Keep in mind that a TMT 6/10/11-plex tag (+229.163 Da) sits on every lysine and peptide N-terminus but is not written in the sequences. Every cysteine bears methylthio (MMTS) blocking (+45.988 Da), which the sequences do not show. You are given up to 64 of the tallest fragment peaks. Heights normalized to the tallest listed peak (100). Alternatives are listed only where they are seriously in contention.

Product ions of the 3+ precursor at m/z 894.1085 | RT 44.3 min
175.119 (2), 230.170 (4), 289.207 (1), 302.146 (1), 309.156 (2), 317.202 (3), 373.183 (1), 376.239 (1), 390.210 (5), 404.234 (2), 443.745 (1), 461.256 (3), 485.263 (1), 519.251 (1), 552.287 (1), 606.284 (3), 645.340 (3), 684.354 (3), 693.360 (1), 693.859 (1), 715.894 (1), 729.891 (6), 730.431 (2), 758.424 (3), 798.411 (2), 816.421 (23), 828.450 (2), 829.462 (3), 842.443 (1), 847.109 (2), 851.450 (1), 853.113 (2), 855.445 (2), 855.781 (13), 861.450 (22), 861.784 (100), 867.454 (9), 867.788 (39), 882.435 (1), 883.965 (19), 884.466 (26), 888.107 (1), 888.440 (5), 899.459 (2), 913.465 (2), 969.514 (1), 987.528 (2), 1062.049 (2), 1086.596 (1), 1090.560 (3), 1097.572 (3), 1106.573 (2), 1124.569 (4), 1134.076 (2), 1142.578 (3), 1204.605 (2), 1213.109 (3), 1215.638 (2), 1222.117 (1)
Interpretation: SSGPSLAGTVESRPQT(ph)PLSEASGR
Confidence: very high
Mods: phosphorylation on T16; Calculated mass: 2679.3068 Da; Share of listed intensity explained: 44%; Taxon: Mus musculus; Measured neutral mass: 2679.304 Da; Order taken from the database: P4-S5, G8-T9, S12-R13, P14-Q15, P17-L18, A21-G23
Fragment matches: 175.119 is y1, 230.170 is whole tag, 289.207 is a1, 302.146 is y3-NH3, 317.202 is b1, 373.183 is y4-NH3, 376.239 is a2, 390.210 is y4, 404.234 is b2, 461.256 is b3, 519.251 is y5, 606.284 is y6, 645.340 is b5, 684.354 is y13-H3PO4++, 729.891 is b13++, 730.431 is a6, 758.424 is b6, 798.411 is y8-H2O, 816.421 is y8, 829.462 is b7, 842.443 is b15++, 861.450 is precursor-H3PO4+++, 883.965 is b16-H3PO4++, 884.466 is b16-H3PO4++ isotope, 888.107 is precursor-H2O+++, 888.440 is precursor-NH3+++, 899.459 is y9-H3PO4, 969.514 is b9-H2O, 987.528 is b9, 1086.596 is b10, 1124.569 is y11-H3PO4, 1204.605 is b23-H3PO4++, 1215.638 is b11

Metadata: This one is from Mus musculus. Sample conditions: strain: C57BL/6J; material: quadriceps muscle; extract: TiO2 phosphopeptide enrichment (acetyl-lysine flow-through); sex: male; mixed groups: young, aged, aged + Corylin, pooled reference. The sample was digested using trypsin. Analysis was carried out on Orbitrap Fusion Lumos.